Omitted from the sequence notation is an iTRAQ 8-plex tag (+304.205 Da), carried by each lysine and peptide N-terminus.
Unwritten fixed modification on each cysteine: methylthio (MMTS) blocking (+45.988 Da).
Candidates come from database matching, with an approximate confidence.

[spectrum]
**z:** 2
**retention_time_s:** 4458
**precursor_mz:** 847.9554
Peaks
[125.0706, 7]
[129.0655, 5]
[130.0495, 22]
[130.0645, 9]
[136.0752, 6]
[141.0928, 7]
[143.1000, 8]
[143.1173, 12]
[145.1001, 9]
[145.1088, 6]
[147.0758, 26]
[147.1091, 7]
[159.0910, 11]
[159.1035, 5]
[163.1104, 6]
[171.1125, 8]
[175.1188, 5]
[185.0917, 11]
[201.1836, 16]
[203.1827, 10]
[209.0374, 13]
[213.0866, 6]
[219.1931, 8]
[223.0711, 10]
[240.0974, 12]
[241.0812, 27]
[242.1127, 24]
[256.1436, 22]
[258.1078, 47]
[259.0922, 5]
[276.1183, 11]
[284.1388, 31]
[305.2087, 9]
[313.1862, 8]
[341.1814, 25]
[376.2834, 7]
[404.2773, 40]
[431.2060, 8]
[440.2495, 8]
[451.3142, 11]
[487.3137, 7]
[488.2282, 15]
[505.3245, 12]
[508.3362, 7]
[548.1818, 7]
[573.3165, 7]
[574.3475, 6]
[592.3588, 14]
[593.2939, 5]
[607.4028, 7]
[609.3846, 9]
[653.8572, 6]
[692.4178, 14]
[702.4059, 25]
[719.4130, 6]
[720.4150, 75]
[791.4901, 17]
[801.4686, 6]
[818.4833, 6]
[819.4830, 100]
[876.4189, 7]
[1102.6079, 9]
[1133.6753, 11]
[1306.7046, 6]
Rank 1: VTSQVPWFGIEQ
Confidence: very strong
Modified residues: only the fixed ones
Precursor error: -1.2 ppm
Bonds covered: 9 of 11
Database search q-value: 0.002
Neutral mass: 1693.896 Da
Specificity: one end was not made by the enzyme
Order not fixed by the main ion series: P6-W7, F8-G9
Peak annotations: [(147.0758, "y1"), (276.1183, "y2"), (593.2939, "y5"), (876.4189, "y7"), (404.2773, "b1"), (505.3245, "b2"), (592.3588, "b3"), (720.4150, "b4"), (819.4830, "b5"), (1102.6079, "b7"), (1306.7046, "b9"), (129.0655, "y1-H2O"), (130.0495, "y1-NH3"), (258.1078, "y2-H2O"), (259.0922, "y2-NH3"), (487.3137, "b2-H2O"), (574.3475, "b3-H2O"), (702.4059, "b4-H2O"), (801.4686, "b5-H2O"), (376.2834, "a1"), (692.4178, "a4"), (791.4901, "a5"), (143.1173, "int. GI-CO"), (171.1125, "int. GI"), (256.1436, "int. PW-CO"), (284.1388, "int. PW"), (431.2060, "int. PWF"), (488.2282, "int. PWFG"), (159.0910, "imm(W)"), (305.2087, "tag ion")]

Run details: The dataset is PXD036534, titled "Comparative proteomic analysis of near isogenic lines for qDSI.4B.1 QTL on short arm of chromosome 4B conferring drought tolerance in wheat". Taxonomy: Triticum aestivum. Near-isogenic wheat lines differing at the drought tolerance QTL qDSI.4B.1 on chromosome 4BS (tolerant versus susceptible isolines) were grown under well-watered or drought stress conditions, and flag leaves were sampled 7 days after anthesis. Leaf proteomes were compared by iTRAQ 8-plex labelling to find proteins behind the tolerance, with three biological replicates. Recorded for this sample: strain: near-isogenic line pair qDSI.4B.1-8; material: flag leaf; time: 7 days after anthesis; fraction: 8. The proteins were cleaved with trypsin. Tandem mass spectra were obtained on Q Exactive HF.